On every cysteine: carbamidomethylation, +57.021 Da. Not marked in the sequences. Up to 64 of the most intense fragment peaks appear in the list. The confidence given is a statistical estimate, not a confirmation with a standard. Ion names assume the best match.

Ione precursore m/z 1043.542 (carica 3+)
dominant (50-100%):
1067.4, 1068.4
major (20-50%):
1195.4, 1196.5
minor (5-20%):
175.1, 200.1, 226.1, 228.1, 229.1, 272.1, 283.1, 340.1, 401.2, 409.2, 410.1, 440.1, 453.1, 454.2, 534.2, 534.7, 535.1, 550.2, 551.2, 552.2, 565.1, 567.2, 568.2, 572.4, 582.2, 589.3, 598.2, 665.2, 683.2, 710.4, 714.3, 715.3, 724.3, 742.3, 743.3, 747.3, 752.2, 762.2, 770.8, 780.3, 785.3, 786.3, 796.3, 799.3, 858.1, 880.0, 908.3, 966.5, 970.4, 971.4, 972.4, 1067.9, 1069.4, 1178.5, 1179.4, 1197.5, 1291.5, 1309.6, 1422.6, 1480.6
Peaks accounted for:
* 175.1 = y1 +R
* 272.1 = y2 +P
* 409.2 = y3 +H
* 714.3 = y6 +FSA
* 785.3 = y7 +A
* 970.4 = y9 +GQ
* 1067.4 = y10 +P
* 534.7 = y10^2
* 1195.4 = y11 +Q
* 598.2 = y11^2
* 228.1 = b2 +LN
* 453.1 = b4 +PQ
* 1422.6 = b13
* 1178.5 = y11-NH3
* 1291.5 = y12-NH3
* 200.1 = a2
* 550.2 = b5-NH3 or y5-NH3
* 567.2 = y5 or b5
* 786.3 = y7+i
* 971.4 = y9+i
* 1179.4 = y11-NH3+i
Leading candidate: LNPQNLETIGLNDLDGLLQPGQAFSAHPR (90%)
Modifications: none
Elemental formula: C137H218N40O44
Monoisotopic mass: 3127.6051 Da
Explained intensity: 41%
Bonds covered: 11 of 28
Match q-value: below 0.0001
Source protein: Carotenoid oxygenase (Tery_3212, Q10ZJ3)
Position in protein: 153-181
Organism: Trichodesmium erythraeum

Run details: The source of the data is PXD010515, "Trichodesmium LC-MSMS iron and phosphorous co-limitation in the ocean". The analysed material came from Trichodesmium erythraeum IMS101. The sample: strain: IMS101. Digested with trypsin. Tandem mass spectra were obtained on Orbitrap Fusion. Fragments were measured at unit resolution, so match them within 0.5 m/z.